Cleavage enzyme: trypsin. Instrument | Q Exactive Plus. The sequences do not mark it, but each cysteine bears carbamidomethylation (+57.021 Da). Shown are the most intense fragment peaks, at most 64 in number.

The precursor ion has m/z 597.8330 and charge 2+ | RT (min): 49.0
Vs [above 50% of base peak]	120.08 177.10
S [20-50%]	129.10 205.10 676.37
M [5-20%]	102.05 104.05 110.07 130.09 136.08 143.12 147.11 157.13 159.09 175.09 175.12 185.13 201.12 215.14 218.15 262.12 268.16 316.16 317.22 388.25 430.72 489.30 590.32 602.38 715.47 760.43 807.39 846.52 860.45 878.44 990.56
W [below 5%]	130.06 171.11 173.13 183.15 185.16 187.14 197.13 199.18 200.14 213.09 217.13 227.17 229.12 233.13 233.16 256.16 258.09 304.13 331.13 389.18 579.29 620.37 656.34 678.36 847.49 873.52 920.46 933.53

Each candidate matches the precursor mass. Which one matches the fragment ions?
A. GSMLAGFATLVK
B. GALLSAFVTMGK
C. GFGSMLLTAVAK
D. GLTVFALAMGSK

It is C, GFGSMLLTAVAK.

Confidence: 0.99
Identified fragments: 104.05 is M immonium; 120.08 is F immonium; 129.10 is y1-H2O; 130.09 is y1-NH3; 143.12 is internal-AV-CO; 147.11 is y1; 171.11 is internal-AV; 177.10 is a2; 187.14 is internal-LT-CO; 197.13 is internal-LT-H2O; 199.18 is internal-LL-CO; 200.14 is y2-H2O; 201.12 is y2-NH3; 205.10 is b2; 215.14 is internal-LT; 218.15 is y2; 227.17 is internal-LL; 262.12 is b3; 317.22 is y3; 331.13 is b4-H2O; 388.25 is y4; 489.30 is y5; 602.38 is y6; 715.47 is y7; 878.44 is b9; 933.53 is y9; 990.56 is y10